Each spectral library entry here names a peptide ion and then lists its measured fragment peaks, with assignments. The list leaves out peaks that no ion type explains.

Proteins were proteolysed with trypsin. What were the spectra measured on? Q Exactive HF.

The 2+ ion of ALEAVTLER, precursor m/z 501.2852
157.133 826 a2
175.118 162 y1
185.127 640 b2
201.122 24 int(VT)
215.138 292 int(TL)
243.132 210 int(LE)
314.168 143 b3
385.206 58 b4
417.242 148 y3
518.291 441 y4
617.357 321 y5
688.394 692 y6
799.428 52 y7-H2O
817.436 999 y7
ID confidence: 99%

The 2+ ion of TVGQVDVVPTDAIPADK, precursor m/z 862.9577
147.112 39 y1
173.127 214 a2
186.087 114 int(GQ)
201.122 229 b2
262.139 71 y2
284.123 18 int(PAD)
285.154 96 int(VGQ)
385.169 47 int(PTDA)
386.202 98 b4
400.179 17 int(GQVD)
412.216 17 y4-H2O
430.228 999 y4
498.254 22 int(PTDAI)
614.345 17 y6
681.358 38 b7-H2O
699.366 19 b7
927.473 628 y9
1026.545 203 y10
1240.638 187 y12
1339.702 42 y13
ID confidence: 99%

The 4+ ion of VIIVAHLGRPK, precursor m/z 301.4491
147.112 137 y1
185.164 674 a2
209.102 305 int(AH)
213.158 112 b2
308.170 265 int(VAH)
322.186 35 int(AHL)
354.217 999 y6^2+
389.736 484 y7^2+
439.270 532 y8^2+
457.286 692 y4
495.812 82 y9^2+
570.370 907 y5
707.428 145 y6
778.465 127 y7
ID confidence: 99%

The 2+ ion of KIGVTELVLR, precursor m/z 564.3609
175.118 314 y1
183.112 19 int(VT-H2O)
201.122 47 int(VT)
242.184 19 b2
500.354 22 y4
555.846 50 prec-NH3^2+
730.440 228 y6
829.504 20 y7
886.530 999 y8
999.614 391 y9
ID confidence: 99%